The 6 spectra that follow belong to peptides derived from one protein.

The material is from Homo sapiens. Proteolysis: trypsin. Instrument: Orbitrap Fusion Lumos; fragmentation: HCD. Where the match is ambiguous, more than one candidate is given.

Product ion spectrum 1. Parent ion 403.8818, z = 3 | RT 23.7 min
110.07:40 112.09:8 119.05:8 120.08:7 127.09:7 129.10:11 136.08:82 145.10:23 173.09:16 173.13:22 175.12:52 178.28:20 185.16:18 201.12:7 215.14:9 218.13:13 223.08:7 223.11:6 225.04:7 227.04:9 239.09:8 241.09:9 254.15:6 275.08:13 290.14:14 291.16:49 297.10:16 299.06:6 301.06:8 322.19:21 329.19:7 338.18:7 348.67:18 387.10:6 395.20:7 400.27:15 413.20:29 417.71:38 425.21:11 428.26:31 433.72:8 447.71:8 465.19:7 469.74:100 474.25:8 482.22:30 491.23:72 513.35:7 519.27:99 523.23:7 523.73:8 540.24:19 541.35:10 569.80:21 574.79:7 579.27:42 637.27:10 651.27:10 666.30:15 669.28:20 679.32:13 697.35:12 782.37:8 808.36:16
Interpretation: ATVLEDSYRR
How sure: 90%
Other candidates: nothing close
Labelled peaks: 175.12: y1; 291.16: y4(2+); 348.67: y5(2+); 413.20: y6(2+); 469.74: y7(2+); 519.27: y8(2+); 569.80: y9(2+); 173.09: b2; 679.32: y5-17; 808.36: y6-17; 254.15: b3-18; 145.10: a2; 173.13: int TV-28; 201.12: int TV; 112.09: imm. R-17; 136.08: imm. Y

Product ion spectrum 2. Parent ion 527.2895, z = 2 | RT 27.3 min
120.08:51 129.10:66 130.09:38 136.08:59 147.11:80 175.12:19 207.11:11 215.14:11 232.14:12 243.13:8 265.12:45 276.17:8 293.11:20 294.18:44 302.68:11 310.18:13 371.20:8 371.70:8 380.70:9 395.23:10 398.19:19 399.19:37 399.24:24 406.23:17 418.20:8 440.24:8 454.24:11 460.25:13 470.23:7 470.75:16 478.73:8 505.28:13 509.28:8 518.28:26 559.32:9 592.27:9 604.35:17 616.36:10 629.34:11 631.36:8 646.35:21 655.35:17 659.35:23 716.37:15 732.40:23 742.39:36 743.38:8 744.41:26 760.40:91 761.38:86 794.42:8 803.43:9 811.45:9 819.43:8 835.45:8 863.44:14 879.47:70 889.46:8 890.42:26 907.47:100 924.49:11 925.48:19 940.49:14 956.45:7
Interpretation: LERPYTFK
How sure: 99%
Other candidates: nothing close
Labelled peaks: 147.11: y1; 294.18: y2; 395.23: y3; 655.35: y5; 811.45: y6; 406.23: y6(2+); 940.49: y7; 470.75: y7(2+); 243.13: b2; 399.24: b3; 659.35: b5; 760.40: b6; 380.70: b6(2+); 907.47: b7; 454.24: b7(2+); 129.10: y1-18; 130.09: y1-17; 276.17: y2-18; 794.42: y6-17; 742.39: b6-18; 743.38: b6-17; 371.70: b6-18(2+); 889.46: b7-18; 215.14: a2; 631.36: a5; 732.40: a6; 879.47: a7; 518.28: precursor-18(2+); 265.12: int YT; 120.08: imm. F; 136.08: imm. Y

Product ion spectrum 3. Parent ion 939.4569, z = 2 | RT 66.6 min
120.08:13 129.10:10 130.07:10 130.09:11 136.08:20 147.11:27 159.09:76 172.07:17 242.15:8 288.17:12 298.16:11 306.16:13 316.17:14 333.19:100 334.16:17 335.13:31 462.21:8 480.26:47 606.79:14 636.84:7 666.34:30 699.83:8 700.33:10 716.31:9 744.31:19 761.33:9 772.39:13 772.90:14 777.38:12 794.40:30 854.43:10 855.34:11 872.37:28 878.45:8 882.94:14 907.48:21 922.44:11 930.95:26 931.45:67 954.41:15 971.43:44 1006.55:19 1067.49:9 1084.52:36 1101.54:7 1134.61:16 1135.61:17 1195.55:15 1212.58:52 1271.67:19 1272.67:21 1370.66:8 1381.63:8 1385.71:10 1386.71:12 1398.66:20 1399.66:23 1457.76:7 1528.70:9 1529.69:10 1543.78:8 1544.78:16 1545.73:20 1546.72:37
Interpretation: NGYSANHQVIQWFWK
How sure: 99%
Other candidates: nothing close
Labelled peaks: 147.11: y1; 333.19: y2; 480.26: y3; 666.34: y4; 794.40: y5; 907.48: y6; 1006.55: y7; 1134.61: y8; 1271.67: y9; 1385.71: y10; 1543.78: y12; 772.39: y12(2+); 172.07: b2; 335.13: b3; 744.31: b7; 872.37: b8; 971.43: b9; 1084.52: b10; 1212.58: b11; 606.79: b11(2+); 1398.66: b12; 699.83: b12(2+); 1545.73: b13; 129.10: y1-18; 130.09: y1-17; 316.17: y2-17; 777.38: y5-17; 855.34: b8-17; 954.41: b9-17; 1067.49: b10-17; 1195.55: b11-17; 1381.63: b12-17; 1528.70: b13-17; 716.31: a7; 1370.66: a12; 930.95: precursor-17(2+); 242.15: int IQ; 306.16: int WF-28; 334.16: int WF; 462.21: int QWF; 120.08: imm. F; 136.08: imm. Y; 159.09: imm. W; 700.33: b12(2+) M+1; 772.90: y12(2+) M+1; 1135.61: y8 M+1; 1272.67: y9 M+1; 1386.71: y10 M+1; 1399.66: b12 M+1; 1529.69: b13-17 M+1

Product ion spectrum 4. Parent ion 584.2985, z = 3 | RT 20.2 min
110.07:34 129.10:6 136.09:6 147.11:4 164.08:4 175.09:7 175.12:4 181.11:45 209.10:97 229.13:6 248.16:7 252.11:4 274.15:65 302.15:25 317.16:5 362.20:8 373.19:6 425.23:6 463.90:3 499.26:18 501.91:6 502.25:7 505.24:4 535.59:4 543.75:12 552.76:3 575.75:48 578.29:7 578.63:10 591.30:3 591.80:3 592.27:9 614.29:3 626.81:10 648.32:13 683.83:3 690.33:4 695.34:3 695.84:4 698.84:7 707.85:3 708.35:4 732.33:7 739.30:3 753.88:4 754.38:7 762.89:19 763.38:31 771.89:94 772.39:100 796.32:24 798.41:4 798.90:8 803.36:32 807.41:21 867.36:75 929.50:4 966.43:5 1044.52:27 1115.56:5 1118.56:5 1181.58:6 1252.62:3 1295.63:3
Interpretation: HAPNGRPFFIDHNTK
How sure: 99%
Other candidates: nothing close
Labelled peaks: 147.11: y1; 248.16: y2; 362.20: y3; 499.26: y4; 614.29: y5; 1118.56: y9; 771.89: y13(2+); 807.41: y14(2+); 209.10: b2; 317.16: b6(2+); 1252.62: b11; 626.81: b11(2+); 695.34: b12(2+); 129.10: y1-18; 762.89: y13-18(2+); 763.38: y13-17(2+); 798.41: y14-18(2+); 798.90: y14-17(2+); 181.11: a2; 578.29: precursor-18(3+); 578.63: precursor-17(3+); 252.11: int HN; 425.23: int PNGR; 110.07: imm. H; 695.84: b12(2+) M+1; 772.39: y13(2+) M+1

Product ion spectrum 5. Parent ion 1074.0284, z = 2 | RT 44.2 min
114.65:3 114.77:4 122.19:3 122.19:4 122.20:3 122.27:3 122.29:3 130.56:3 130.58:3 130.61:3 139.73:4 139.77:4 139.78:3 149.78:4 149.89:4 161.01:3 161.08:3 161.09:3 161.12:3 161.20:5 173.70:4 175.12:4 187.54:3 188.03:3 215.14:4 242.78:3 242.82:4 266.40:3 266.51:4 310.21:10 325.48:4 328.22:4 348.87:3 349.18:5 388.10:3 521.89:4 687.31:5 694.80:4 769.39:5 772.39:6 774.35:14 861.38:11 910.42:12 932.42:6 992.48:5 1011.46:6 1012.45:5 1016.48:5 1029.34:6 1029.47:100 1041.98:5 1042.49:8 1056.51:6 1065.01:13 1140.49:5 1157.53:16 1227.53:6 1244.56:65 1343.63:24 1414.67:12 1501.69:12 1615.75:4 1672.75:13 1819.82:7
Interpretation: LTIFGNSAVSQPASSSNHSSR
How sure: 99%
Other candidates: nothing close
Labelled peaks: 175.12: y1; 349.18: y3; 687.31: y6; 774.35: y7; 861.38: y8; 932.42: y9; 1029.47: y10; 1157.53: y11; 1244.56: y12; 1343.63: y13; 1414.67: y14; 1501.69: y15; 1615.75: y16; 1672.75: y17; 1819.82: y18; 910.42: y18(2+); 215.14: b2; 328.22: b3; 1011.46: y10-18; 1012.45: y10-17; 1140.49: y11-17; 1227.53: y12-17; 310.21: b3-18

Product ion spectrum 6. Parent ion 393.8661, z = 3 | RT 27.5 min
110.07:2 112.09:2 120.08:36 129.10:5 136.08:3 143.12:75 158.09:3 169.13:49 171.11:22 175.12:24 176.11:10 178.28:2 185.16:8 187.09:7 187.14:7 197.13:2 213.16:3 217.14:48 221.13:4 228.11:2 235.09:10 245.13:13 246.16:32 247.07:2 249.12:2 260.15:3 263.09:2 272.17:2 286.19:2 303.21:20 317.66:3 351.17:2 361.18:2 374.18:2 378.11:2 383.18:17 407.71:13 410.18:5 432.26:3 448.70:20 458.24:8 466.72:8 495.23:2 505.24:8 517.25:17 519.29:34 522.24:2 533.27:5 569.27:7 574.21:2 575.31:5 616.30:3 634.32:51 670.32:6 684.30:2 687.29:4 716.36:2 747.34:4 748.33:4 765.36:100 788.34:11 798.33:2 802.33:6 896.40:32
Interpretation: AVLMMDSEKR
How sure: 99%
Other candidates: nothing close
Labelled peaks: 175.12: y1; 303.21: y2; 432.26: y3; 519.29: y4; 260.15: y4(2+); 634.32: y5; 317.66: y5(2+); 765.36: y6; 383.18: y6(2+); 896.40: y7; 448.70: y7(2+); 505.24: y8(2+); 171.11: b2; 748.33: b7; 158.09: y1-17; 286.19: y2-17; 616.30: y5-18; 747.34: y6-18; 374.18: y6-18(2+); 143.12: a2; 185.16: int VL-28; 213.16: int VL; 217.14: int LM-28; 235.09: int MM-28; 245.13: int LM; 247.07: int MD; 263.09: int MM; 378.11: int MMD; 112.09: imm. R-17

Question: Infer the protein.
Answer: E3 ubiquitin-protein ligase NEDD4 (NEDD4, P46934).

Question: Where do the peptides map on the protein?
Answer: LERPYTFK (539-546), LTIFGNSAVSQPASSSNHSSR (724-744), HAPNGRPFFIDHNTK (850-864), ATVLEDSYRR (969-978), NGYSANHQVIQWFWK (1215-1229), AVLMMDSEKR (1230-1239).

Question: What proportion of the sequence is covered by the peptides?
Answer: Covered: 79 of 1319 residues = 6%.